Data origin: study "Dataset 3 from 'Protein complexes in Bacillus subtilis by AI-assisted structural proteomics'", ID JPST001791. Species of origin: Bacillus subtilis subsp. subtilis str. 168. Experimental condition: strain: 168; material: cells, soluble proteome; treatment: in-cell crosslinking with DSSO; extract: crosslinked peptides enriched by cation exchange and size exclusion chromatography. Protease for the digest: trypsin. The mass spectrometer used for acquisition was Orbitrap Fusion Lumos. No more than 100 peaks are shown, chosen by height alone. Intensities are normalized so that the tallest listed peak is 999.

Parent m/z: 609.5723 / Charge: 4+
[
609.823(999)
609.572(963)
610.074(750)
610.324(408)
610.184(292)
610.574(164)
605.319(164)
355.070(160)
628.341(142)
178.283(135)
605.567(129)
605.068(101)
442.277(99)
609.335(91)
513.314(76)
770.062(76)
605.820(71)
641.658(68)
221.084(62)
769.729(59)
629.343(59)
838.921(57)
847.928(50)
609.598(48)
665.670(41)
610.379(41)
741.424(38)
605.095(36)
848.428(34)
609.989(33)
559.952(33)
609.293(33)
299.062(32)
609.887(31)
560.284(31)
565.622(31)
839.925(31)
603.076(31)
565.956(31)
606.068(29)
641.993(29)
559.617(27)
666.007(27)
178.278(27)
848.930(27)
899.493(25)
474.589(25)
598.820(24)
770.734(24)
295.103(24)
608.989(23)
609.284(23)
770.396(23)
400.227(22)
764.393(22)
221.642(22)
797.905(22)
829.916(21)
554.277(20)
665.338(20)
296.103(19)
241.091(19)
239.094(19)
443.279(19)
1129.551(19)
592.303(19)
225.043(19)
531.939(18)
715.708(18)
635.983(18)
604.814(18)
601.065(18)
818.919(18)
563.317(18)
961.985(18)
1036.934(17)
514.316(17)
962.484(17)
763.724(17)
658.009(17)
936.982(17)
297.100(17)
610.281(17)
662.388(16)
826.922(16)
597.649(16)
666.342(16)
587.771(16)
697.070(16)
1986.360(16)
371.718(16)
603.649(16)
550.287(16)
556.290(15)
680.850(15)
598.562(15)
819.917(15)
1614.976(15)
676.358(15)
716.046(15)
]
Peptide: KYTAVVHGLISHDDGTIDAPIGR
P(correct): 99%
Close rivals: none
Formula: C107H171N31O34; Error: -0.2 ppm; Intensity explained: 71%; Backbone bonds with an ion: 13 of 22; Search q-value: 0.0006; Source protein: Uncharacterized RNA pseudouridine synthase YlyB (ylyB, Q45480); Location: 169-191; Organism: Bacillus subtilis; Precursor neutral mass: 2434.260 Da
Peak identities: 442.277 = y4, 221.642 = y4^2, 513.314 = y5, 628.341 = y6, 741.424 = y7, 899.493 = y9, 1129.551 = y11, 818.919 = y16^2, 936.982 = y18^2, 658.009 = y19^3, 769.729 = y22^3, 563.317 = b5, 662.388 = b6, 400.227 = b7^2, 474.589 = b13^3, 531.939 = b15^3, 847.928 = b16^2, 565.622 = b16^3, 961.985 = b18^2, 641.658 = b18^3, 665.338 = b19^3, 838.921 = b16-H2O^2, 605.068 = precursor-H2O^4, 605.319 = precursor-NH3^4, 609.572 = precursor^4, 443.279 = y4+i, 514.316 = y5+i, 565.956 = b16^3+i, 605.567 = precursor-NH3^4+i, 605.820 = precursor-NH3^4+2i, 606.068 = precursor-NH3^4+3i, 609.823 = precursor^4+i, 610.074 = precursor^4+2i, 610.324 = precursor^4+3i, 629.343 = y6+i, 641.993 = b18^3+i, 665.670 = b19^3+i, 666.007 = b19^3+2i, 666.342 = b19^3+3i, 770.062 = y22^3+i, 770.396 = y22^3+2i, 770.734 = y22^3+3i, 848.428 = b16^2+i, 848.930 = b16^2+2i, 962.484 = b18^2+i